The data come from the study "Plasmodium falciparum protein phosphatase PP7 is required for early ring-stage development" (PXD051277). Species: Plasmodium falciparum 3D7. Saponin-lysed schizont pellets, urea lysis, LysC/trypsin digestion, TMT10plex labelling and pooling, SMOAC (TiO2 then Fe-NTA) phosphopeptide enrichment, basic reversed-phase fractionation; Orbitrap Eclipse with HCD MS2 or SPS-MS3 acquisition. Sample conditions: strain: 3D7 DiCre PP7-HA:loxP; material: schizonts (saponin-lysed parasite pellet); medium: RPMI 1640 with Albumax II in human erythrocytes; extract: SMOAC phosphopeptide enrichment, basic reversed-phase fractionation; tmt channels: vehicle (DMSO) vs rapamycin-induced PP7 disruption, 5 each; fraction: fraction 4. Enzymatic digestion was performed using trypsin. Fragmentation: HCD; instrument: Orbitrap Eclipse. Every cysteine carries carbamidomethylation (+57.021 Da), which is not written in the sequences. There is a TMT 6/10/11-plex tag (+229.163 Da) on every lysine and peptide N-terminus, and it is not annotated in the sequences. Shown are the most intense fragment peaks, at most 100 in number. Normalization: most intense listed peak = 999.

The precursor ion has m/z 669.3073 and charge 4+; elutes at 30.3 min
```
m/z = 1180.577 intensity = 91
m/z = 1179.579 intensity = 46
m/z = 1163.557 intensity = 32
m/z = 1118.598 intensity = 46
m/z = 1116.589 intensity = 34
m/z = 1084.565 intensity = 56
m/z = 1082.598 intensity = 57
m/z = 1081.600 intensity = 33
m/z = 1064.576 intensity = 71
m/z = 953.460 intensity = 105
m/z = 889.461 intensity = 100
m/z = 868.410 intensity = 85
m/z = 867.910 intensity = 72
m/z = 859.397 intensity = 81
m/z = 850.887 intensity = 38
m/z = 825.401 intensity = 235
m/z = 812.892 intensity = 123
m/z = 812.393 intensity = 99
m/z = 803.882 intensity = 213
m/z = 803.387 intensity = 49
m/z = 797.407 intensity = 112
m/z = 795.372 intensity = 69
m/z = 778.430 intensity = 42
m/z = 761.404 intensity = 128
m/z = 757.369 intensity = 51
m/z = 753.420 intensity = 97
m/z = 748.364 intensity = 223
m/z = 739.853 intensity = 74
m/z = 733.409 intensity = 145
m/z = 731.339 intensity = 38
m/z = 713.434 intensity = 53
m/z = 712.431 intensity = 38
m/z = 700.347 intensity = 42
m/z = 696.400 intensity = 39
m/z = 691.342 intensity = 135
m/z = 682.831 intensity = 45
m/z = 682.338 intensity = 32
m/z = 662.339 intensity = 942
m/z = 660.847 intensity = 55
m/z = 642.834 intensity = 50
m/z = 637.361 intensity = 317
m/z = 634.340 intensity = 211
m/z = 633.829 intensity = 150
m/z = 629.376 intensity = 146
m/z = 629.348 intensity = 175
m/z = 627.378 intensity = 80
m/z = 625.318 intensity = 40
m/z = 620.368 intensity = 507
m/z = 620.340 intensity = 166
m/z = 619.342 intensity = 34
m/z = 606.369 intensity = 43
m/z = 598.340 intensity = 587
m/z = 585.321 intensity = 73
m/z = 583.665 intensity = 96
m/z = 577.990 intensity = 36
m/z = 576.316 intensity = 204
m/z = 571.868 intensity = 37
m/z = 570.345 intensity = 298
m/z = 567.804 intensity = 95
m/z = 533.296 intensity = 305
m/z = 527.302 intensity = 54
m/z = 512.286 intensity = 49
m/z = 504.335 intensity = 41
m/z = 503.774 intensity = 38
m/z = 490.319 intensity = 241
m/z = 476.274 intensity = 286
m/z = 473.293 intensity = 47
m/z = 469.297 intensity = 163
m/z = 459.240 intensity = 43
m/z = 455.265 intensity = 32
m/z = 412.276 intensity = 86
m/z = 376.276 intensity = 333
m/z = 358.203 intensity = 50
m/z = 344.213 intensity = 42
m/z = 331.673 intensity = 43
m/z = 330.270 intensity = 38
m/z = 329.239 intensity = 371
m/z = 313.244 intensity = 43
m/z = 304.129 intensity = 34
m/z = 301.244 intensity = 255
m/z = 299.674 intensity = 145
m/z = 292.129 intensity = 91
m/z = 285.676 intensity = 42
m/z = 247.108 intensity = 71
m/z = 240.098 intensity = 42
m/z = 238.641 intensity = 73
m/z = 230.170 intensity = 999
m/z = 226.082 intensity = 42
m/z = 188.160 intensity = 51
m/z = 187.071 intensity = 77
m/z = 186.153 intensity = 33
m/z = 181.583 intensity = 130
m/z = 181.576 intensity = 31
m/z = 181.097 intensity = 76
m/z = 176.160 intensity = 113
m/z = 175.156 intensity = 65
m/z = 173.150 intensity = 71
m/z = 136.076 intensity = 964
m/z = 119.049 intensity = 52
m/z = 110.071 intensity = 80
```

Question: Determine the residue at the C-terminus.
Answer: Lysine, i.e. K.

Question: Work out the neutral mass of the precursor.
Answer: The expression (m/z − 1.00728) × 4 evaluates to 2673.200 Da.

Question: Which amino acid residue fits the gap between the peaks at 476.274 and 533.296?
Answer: The gap is 57.022, which matches glycine (G), residue mass 57.021.

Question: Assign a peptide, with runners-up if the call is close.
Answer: VM(+15.99)GEYQQNDDQNRGS(+79.97)HNK, probability 99%

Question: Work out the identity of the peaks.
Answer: 376.276: y1; 490.319: y2; 627.378: y3; 329.239: b1; 476.274: b2; 533.296: b3; 662.339: b4; 825.401: b5; 953.460: b6; 473.293: y2-NH3; 696.400: y4-H3PO4; 753.420: y5-H3PO4; 455.265: y6-H3PO4++; 512.286: y7-H3PO4++; 576.316: y8-H3PO4++; 633.829: y9-H3PO4++; 691.342: y10-H3PO4++; 748.364: y11-H3PO4++; 812.393: y12-H3PO4++; 412.276: b2-CH4SO; 469.297: b3-CH4SO; 598.340: b4-CH4SO; 761.404: b5-CH4SO; 889.461: b6-CH4SO; 301.244: a1; 634.340: a4; 797.407: a5; 187.071: int. GE; 292.129: int. YQ; 110.071: immonium H; 136.076: immonium Y; 230.170: tag ion; 812.892: y12-H3PO4++ 13C